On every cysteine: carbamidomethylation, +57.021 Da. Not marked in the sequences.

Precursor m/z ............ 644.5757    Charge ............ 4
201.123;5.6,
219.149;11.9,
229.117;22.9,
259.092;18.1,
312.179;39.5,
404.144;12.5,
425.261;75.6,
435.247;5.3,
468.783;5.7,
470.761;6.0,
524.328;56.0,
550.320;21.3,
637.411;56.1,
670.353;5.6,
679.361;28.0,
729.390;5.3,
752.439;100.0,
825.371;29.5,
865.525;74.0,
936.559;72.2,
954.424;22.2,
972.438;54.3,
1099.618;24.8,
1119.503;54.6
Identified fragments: {"312.179": "y2", "425.261": "y3", "524.328": "y4", "637.411": "y5", "752.439": "y6", "865.525": "y7", "936.559": "y8", "468.783": "y8 2+", "1099.618": "y9", "550.320": "y9 2+", "679.361": "y11 2+", "825.371": "b8", "972.438": "b9", "1119.503": "b10", "670.353": "y11-H2O 2+", "954.424": "b9-H2O", "201.123": "internal VE-CO", "229.117": "internal VE", "259.092": "internal EE"}
Rank 1: AGDTLHETFFVEEYALDLVIHR
Match confidence: high, 99%
Mass error: -0.7 ppm; From protein: 3-hydroxyisobutyryl-CoA hydrolase (PP_3491, Q88H70); Location: 85-106; Measured neutral mass: 2574.274 Da; Order taken from the database: A1-T8, H21-R22

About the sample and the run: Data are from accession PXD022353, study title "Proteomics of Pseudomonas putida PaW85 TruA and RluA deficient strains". Species: Pseudomonas putida KT2440. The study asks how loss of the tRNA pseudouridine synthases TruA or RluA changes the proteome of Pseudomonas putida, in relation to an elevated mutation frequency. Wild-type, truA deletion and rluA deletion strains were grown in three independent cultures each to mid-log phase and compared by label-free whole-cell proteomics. Conditions of this sample: strain: PaW85 (KT2440 isogenic); material: whole cells; genotype: rluA deletion; medium: M9 glucose + casamino acids; time: mid-log phase. Protein cleavage by trypsin. The measurements were made on LTQ Orbitrap XL.